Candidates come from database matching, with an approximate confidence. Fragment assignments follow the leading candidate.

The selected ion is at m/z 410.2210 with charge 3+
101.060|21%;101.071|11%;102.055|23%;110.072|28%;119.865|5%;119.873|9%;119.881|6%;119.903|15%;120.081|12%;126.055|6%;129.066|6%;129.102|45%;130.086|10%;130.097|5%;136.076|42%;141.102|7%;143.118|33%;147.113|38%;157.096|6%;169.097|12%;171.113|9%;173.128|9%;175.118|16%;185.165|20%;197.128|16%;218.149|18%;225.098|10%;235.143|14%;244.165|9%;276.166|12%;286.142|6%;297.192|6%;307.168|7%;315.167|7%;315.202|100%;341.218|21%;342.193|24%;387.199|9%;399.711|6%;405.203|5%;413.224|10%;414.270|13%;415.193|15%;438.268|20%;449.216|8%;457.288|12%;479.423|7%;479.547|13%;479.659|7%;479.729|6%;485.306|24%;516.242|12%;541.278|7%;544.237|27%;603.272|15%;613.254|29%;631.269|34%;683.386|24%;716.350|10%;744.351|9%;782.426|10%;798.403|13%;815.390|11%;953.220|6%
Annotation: 147.113 -> y(1) +K, 218.149 -> y(2) +A, 315.202 -> y(3) +P, 414.270 -> y(4) +V, 485.306 -> y(5) +A, 415.193 -> b(3) +REE, 544.237 -> b(4) +E, 631.269 -> b(5) +S, 744.351 -> b(6) +L, 815.390 -> b(7) +A, 129.102 -> y(1)-H2O, 130.086 -> y(1)-NH3, 297.192 -> y(3)-H2O, 613.254 -> b(5)-H2O, 449.216 -> b(8)-NH3^2, 387.199 -> a(3), 516.242 -> a(4), 603.272 -> a(5), 102.055 -> immonium E
Candidate: REEESLAVPAK
Estimated confidence: 99%
Precursor mass error: -3.9 ppm; Intensity explained: 44%; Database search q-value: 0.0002; From protein: Uncharacterized protein C19orf47 (C19orf47, Q8N9M1); Observed mass: 1227.641 Da; Stretches of unproven order: R1-E3

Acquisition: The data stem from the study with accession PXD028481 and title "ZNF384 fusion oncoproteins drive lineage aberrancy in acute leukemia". Taxon: Homo sapiens. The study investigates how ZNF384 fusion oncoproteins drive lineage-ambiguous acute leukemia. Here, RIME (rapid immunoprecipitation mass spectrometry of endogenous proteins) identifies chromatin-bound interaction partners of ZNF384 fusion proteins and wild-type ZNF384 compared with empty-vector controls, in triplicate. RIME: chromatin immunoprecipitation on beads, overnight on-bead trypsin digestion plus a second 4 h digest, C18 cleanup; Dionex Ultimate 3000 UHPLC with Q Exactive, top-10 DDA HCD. Conditions of this sample: extract: RIME chromatin immunoprecipitation. Peptides were produced with trypsin as the protease. The instrument in this experiment was Q Exactive; ions were fragmented by HCD.